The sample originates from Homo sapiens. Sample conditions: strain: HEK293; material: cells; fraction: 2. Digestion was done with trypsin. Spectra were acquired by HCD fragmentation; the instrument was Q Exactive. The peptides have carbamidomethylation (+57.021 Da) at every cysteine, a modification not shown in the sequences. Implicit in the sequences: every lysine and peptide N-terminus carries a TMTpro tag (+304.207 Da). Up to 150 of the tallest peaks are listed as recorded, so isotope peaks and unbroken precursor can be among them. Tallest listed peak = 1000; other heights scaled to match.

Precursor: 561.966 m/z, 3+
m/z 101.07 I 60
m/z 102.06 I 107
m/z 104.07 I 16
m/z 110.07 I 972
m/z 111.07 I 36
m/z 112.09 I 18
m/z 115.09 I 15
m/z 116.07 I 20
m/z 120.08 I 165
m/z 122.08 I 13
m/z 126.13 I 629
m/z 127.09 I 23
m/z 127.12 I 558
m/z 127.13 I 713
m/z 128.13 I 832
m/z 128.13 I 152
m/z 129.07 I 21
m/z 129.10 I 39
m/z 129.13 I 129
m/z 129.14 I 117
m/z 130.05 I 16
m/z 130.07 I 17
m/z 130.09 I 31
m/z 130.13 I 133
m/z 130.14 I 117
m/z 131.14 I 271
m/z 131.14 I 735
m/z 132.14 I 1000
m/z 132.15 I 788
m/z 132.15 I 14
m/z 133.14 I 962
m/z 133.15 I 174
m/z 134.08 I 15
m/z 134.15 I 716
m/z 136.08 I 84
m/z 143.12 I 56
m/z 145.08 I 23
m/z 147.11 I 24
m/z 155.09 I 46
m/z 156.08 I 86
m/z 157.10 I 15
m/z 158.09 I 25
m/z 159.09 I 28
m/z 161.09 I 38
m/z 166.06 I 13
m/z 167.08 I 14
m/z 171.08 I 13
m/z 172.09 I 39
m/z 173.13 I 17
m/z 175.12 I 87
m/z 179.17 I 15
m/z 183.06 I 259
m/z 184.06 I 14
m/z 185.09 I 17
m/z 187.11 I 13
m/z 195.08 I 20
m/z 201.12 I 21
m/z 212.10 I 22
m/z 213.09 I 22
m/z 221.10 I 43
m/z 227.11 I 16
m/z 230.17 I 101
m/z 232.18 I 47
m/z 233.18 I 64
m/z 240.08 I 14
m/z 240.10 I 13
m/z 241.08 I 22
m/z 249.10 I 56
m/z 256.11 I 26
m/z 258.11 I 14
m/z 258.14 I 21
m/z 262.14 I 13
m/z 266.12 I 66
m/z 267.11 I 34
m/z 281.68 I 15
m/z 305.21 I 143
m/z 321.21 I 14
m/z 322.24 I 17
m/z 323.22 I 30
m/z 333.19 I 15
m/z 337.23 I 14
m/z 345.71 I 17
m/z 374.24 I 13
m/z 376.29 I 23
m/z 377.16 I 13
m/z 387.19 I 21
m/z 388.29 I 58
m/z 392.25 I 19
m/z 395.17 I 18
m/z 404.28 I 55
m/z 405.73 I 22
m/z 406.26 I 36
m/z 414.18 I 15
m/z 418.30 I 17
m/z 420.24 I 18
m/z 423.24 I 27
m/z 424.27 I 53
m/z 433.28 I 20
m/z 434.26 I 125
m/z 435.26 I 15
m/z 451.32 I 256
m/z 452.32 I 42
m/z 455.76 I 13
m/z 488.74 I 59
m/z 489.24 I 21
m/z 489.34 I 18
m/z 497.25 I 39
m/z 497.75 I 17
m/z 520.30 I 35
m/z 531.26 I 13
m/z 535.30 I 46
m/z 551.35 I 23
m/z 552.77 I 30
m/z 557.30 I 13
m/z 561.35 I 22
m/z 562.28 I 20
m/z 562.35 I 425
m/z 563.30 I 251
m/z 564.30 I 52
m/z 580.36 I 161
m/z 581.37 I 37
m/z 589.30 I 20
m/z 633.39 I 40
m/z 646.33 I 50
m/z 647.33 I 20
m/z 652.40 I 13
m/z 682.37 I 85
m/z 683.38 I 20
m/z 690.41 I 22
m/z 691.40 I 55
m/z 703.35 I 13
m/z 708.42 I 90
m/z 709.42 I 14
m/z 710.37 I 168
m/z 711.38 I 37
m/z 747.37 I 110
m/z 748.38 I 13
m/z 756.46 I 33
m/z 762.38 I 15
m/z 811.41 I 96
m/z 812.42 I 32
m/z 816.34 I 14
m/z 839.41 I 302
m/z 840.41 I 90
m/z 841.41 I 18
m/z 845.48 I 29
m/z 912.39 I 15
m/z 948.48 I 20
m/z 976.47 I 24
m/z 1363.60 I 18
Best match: EEFEHQQ[Deamidated]K 0.99
Modified residues: deamidation on Q7
Molecular formula: C62[13C]14H116N14[15N]4O24
Share of listed intensity explained: 80%
Bond coverage: 6 of 7
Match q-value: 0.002
Organism: Homo sapiens
Observed mass: 1682.876 Da
Residues the ladder does not order: E2-F3
Fragment assignments:
451.32,y1
580.36,y2
708.42,y3
845.48,y4
423.24,y4^2
434.26,b1
710.37,b3
839.41,b4
976.47,b5
488.74,b5^2
552.77,b6^2
562.35,y2-H2O
690.41,y3-H2O
691.40,y3-NH3
406.26,a1
535.30,a2
682.37,a3
811.41,a4
948.48,a5
249.10,int EH-H2O
258.11,int QQ[Deamidated]
266.12,int HQ
267.11,int EH
377.16,int EHQ-H2O
395.17,int EHQ
414.18,int FEH
101.07,immonium Q
102.06,immonium E
110.07,immonium H
120.08,immonium F
305.21,intact tag
126.13,tag reporter
127.12,tag reporter
127.13,tag reporter
128.13,tag reporter
128.13,tag reporter
129.13,tag reporter
129.14,tag reporter
130.13,tag reporter
130.14,tag reporter
131.14,tag reporter
131.14,tag reporter
132.14,tag reporter
132.15,tag reporter
132.15,tag reporter
133.14,tag reporter
133.15,tag reporter
134.15,tag reporter
111.07,immonium H isotope
435.26,b1 isotope
452.32,y1 isotope
489.24,b5^2 isotope
581.37,y2 isotope
683.38,a3 isotope
709.42,y3 isotope
812.42,a4 isotope
840.41,b4 isotope
841.41,b4 2nd isotope